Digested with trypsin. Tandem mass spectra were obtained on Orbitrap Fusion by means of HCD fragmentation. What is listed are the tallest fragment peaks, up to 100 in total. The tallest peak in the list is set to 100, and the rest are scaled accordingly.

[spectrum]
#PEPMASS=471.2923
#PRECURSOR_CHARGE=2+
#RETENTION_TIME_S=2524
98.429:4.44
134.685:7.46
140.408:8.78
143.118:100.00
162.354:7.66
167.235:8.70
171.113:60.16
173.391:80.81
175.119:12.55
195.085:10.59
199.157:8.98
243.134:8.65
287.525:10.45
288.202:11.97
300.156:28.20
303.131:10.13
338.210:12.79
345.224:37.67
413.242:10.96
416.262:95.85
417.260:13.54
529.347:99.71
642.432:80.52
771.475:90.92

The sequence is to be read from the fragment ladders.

Since the precursor at m/z 471.2923 has charge 2+, its neutral mass is 940.570 Da.

y fragments, read from the C-terminus, starting with one water and one proton (19.018):
y1 175.119: +156.101 = R
y2 288.202: +113.083 = L/I
y3 345.224: +57.022 = G
y4 416.262: +71.038 = A
y5 529.347: +113.085 = L/I
y6 642.432: +113.085 = L/I
y7 771.475: +129.043 = perhaps E
Difference between MH+ and the last y ion: 170.10 = a gap (could be A + V, or G + L/I, in either order)

b series, reading in from the N-terminus, initial value a proton (1.007):
b2 171.113: +170.106 = a gap (could be A + V, or G + L/I, in either order)
b3 300.156: +129.043 = perhaps E
b4 413.242: +113.086 = L/I

Together the steps give [170.106][129.043]LLAGLR, with each open stretch written as its mass. L = Leu or Ile.

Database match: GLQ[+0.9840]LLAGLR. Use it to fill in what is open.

GL accounts for the 170.106 gap (calc. 170.106).
Q[+0.9840] accounts for the 129.043 gap (calc. 129.043).
Total: 940.571 Da calculated, 940.570 Da from the precursor.

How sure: confident
Fragment ions: a2+ at 143.12, b2+ at 171.11, y1+ at 175.12, int LQ[+0.9840] at 243.13, y2+ at 288.20, b3+ at 300.16, y3+ at 345.22, b4+ at 413.24, y4+ at 416.26, y5+ at 529.35, y6+ at 642.43, y7+ at 771.48